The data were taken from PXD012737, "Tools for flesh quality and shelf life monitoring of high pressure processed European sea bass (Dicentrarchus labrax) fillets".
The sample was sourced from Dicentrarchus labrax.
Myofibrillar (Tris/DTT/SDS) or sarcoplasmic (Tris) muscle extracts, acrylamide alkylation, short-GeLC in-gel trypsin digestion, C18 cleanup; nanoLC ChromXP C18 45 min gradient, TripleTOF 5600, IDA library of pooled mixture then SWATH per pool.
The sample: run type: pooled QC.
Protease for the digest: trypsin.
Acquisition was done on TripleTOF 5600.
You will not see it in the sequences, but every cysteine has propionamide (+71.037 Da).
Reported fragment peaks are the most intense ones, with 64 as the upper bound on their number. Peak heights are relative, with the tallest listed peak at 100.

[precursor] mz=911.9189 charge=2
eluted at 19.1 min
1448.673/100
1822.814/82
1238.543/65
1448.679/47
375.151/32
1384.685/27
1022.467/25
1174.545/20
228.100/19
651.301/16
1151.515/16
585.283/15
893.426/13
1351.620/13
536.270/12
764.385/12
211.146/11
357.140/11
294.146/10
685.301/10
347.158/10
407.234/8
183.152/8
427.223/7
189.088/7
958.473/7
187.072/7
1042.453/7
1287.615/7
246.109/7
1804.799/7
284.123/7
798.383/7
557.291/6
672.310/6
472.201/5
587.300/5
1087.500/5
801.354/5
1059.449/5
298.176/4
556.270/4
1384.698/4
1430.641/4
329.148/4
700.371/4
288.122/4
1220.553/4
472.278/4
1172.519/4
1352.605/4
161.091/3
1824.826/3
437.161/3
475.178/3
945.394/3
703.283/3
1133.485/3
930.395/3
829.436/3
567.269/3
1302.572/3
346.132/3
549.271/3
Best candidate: STGEPISEEEIDELM[+15.9949]K
Reliability: almost certain
Close rivals: -
Modified residues: oxidation on M15; Formula: C75H123N17O33S; Calculated monoisotopic mass: 1821.8190 Da; Precursor mass error: +2.3 ppm; Matched intensity: 72%; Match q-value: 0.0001; Species: Dicentrarchus labrax
Identified fragments: prec = 1822.81; y10 = 1238.54; y12 = 1448.68; b4 = 375.15; y12-64 = 1384.69; y8 = 1022.47; y10-64 = 1174.55; b3-18 = 228.10; y5 = 651.30; y9 = 1151.52; b6 = 585.28; y7 = 893.43; y11 = 1351.62; y4 = 536.27; y6 = 764.39; b4-18 = 357.14; y2 = 294.15; int(PISEEE) = 685.30; a4 = 347.16; y3 = 407.23; b2 = 189.09; y8-64 = 958.47; int(GE) = 187.07; b3 = 246.11; int(GEP) = 284.12; a6 = 557.29; b7 = 672.31; b5 = 472.20; y5-64 = 587.30; b8 = 801.35; b10 = 1059.45; int(PIS) = 298.18; y10-18 = 1220.55; y4-64 = 472.28; b11 = 1172.52; a2 = 161.09; y9-18 = 1133.49; b9 = 930.40; b6-18 = 567.27